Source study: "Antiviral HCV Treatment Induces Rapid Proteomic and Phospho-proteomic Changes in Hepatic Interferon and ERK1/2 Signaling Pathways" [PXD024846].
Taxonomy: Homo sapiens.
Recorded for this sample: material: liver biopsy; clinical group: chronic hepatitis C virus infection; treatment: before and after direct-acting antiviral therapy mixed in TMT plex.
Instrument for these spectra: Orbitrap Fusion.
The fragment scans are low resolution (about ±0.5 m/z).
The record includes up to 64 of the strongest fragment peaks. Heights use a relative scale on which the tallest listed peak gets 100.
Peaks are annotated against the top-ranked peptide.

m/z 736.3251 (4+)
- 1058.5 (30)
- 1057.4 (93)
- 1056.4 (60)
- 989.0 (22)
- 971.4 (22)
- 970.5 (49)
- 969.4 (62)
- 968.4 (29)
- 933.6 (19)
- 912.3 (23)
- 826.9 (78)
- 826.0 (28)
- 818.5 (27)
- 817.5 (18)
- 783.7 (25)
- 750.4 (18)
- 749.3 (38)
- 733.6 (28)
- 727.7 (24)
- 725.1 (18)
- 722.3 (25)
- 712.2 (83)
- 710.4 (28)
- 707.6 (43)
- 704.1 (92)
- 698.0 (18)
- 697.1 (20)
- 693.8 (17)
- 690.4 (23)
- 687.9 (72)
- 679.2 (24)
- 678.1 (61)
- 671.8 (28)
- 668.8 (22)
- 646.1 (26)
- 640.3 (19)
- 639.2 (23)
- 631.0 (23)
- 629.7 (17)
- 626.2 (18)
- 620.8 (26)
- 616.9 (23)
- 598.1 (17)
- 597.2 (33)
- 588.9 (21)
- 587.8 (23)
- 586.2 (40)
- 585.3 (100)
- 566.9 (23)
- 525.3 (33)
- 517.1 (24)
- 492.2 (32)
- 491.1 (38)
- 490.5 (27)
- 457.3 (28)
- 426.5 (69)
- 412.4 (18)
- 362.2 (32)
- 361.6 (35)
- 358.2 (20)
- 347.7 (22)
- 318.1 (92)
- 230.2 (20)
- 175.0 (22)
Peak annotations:
y1 +R 175.0
y4 +LGF 492.2
y7 +AGE 749.3
y8 +Y 912.3
y9 +G 969.4
y10 +S 1056.4
y13^2+ +ADH 690.4
b1 +[TMT6plex]-Q 358.2
b2 +V 457.3
b3 +Q 585.3
b4 +H 722.3
b4^2+ 361.6
b5^2+ +E 426.5
b6^2+ +E 491.1
b7-98^2+ 525.3
b10-98^2+ 668.8
y11^2+ or b14-98^3+ 597.2
p-98^4+ 712.2
b3 13C 586.2
y7 13C 750.4
y9 13C 970.5
Possible sequences:
1. [TMT6plex]-QVQHEES[Phospho]TEGEADHSGYAGELGFR (medium)
2. [TMT6plex]-QVQHEEST[Phospho]EGEADHSGYAGELGFR (very low)
Protein: Ubiquitin recognition factor in ER-associated degradation protein 1 (UFD1, Q92890); Location: 203-226; Taxon: Homo sapiens; Observed mass: 2941.271 Da